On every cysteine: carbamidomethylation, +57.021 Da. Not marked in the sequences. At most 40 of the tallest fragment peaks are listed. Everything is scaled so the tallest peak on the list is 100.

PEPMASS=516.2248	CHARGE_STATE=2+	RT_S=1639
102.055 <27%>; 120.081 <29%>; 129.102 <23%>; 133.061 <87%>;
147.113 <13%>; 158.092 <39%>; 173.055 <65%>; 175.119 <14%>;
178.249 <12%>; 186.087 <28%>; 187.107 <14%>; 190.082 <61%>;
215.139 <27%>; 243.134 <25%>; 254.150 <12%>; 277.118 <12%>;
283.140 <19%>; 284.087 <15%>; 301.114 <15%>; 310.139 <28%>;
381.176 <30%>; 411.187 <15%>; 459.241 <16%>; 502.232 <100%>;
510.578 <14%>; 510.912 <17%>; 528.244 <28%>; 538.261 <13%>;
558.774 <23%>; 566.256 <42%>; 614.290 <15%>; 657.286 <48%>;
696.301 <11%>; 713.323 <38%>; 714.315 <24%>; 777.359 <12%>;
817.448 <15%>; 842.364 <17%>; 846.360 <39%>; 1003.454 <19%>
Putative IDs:
1. NAPPDAFEGN [99%]
Calculated mass: 1030.4356 Da | Error: -0.5 ppm | Explained intensity: 61% | Cleavages seen: 6 of 9 | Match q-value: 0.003 | Measured neutral mass: 1030.435 Da | Termini: one end was not made by the enzyme
Annotation: 102.06 imm E; 120.08 imm F; 133.06 y1; 158.09 a2; 173.06 y2-NH3; 186.09 b2; 190.08 y2; 277.12 internal FE; 283.14 b3; 301.11 y3-H2O; 310.14 internal PPD; 381.18 internal APPD; 528.24 internal PPDAF; 538.26 a6; 566.26 b6; 657.29 internal PPDAFE; 696.30 b7-NH3; 713.32 b7; 842.36 b8; 846.36 y8

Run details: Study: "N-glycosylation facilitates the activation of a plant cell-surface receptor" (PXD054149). The sample comes from Arabidopsis thaliana. The study investigates how N-glycosylation of the plant receptor kinase MIK2 promotes recognition of SCOOP peptides and co-receptor BAK1 binding. MIK2-HA was immunopurified from transgenic Arabidopsis seedlings and its N-glycosylation sites were mapped by LC-MS/MS; a single run is provided. Cleaved with trypsin. Instrument used: Orbitrap Fusion Lumos. Fragmentation used: HCD.